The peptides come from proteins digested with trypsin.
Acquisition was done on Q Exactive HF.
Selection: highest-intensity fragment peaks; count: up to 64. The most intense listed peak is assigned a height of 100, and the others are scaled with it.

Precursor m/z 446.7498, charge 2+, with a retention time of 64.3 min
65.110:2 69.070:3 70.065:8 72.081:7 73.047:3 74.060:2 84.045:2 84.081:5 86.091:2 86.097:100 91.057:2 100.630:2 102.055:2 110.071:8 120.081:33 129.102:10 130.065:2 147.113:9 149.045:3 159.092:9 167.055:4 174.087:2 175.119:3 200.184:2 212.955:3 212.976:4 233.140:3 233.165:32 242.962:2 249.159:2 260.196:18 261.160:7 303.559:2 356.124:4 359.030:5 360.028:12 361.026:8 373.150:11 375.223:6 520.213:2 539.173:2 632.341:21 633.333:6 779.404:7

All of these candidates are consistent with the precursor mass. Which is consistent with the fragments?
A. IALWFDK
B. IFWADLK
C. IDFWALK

Select B (IFWADLK). The number of matched b and y ions is 2 for A, 6 for B and 3 for C.

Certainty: 0.98
Fragment annotation: 84.08 [K-NH3 immonium], 86.10 [L/I immonium], 120.08 [F immonium], 129.10 [y1-H2O+], 147.11 [y1+], 159.09 [W immonium], 233.17 [a2+], 260.20 [y2+], 261.16 [b2+], 373.15 [internal-WAD], 375.22 [y3+], 632.34 [y5+], 779.40 [y6+]